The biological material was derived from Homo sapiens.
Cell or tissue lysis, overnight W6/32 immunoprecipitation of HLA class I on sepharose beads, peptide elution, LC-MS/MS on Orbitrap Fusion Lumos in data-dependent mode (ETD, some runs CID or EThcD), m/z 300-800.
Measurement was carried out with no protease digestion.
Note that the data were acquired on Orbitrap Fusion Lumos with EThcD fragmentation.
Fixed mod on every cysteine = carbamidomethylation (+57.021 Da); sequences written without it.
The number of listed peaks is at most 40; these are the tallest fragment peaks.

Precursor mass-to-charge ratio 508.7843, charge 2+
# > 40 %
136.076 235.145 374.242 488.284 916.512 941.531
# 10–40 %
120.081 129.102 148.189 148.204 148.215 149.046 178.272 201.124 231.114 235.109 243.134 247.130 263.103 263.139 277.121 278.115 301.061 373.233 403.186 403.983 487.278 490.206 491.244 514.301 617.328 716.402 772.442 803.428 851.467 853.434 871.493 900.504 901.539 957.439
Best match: EVKNEVSLV
Match probability: 99%
Mass error: -0.9 ppm; Explained intensity: 35%; Bond coverage: 8 of 8; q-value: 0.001; Residues the ladder does not order: none
Annotation: 201.124 -> a2, 373.233 -> c3-H, 374.242 -> c3, 487.278 -> c4-H, 488.284 -> c4, 617.328 -> c5, 716.402 -> c6, 772.442 -> z7, 803.428 -> c7, 871.493 -> z8, 916.512 -> c8